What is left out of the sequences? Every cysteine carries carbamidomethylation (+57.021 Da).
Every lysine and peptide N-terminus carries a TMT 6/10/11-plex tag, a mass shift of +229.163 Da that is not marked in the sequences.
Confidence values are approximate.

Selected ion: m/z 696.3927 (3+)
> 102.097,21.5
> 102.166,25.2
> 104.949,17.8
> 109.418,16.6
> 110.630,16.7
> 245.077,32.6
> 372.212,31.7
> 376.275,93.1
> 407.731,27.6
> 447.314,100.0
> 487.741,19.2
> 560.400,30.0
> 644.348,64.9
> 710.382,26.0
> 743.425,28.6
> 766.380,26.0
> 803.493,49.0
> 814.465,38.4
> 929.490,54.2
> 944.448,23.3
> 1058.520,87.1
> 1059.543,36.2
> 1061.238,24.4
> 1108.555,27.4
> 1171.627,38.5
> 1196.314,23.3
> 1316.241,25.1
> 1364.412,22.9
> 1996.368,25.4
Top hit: AEVDVADELLENLAK [very high]
PTMs: only the fixed ones | Formula: C86[13C]8H157N19[15N]2O31 | Precursor mass error: -0.0 ppm | Protein match: Sad1 and UNC84 domain containing 1 (Get4, A0A8I6A965) | Species: Rattus norvegicus | Observed mass: 2086.156 Da
Ions assigned:
> 102.097,21.5 [n/a]
> 102.166,25.2 [n/a]
> 104.949,17.8 [n/a]
> 109.418,16.6 [n/a]
> 110.630,16.7 [n/a]
> 245.077,32.6 [int DE]
> 372.212,31.7 [n/a]
> 376.275,93.1 [y1]
> 407.731,27.6 [n/a]
> 447.314,100.0 [y2]
> 487.741,19.2 [n/a]
> 560.400,30.0 [y3]
> 644.348,64.9 [b4]
> 710.382,26.0 [n/a]
> 743.425,28.6 [b5]
> 766.380,26.0 [n/a]
> 803.493,49.0 [y5]
> 814.465,38.4 [b6]
> 929.490,54.2 [b7]
> 944.448,23.3 [n/a]
> 1058.520,87.1 [b8]
> 1059.543,36.2 [n/a]
> 1061.238,24.4 [n/a]
> 1108.555,27.4 [n/a]
> 1171.627,38.5 [b9]
> 1196.314,23.3 [n/a]
> 1316.241,25.1 [n/a]
> 1364.412,22.9 [n/a]
> 1996.368,25.4 [n/a]

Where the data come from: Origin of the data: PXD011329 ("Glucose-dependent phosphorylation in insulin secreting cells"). Sampled organism(s): Rattus norvegicus. Recorded for this sample: strain: INS-1E; material: cell lysate; medium: Krebs-Ringer bicarbonate HEPES buffer; multiplexed conditions: high glucose 16.7 mM and low glucose 2.5 mM at 5, 30 and 60 min. The sample was digested using trypsin. Data acquired on LTQ Orbitrap Elite.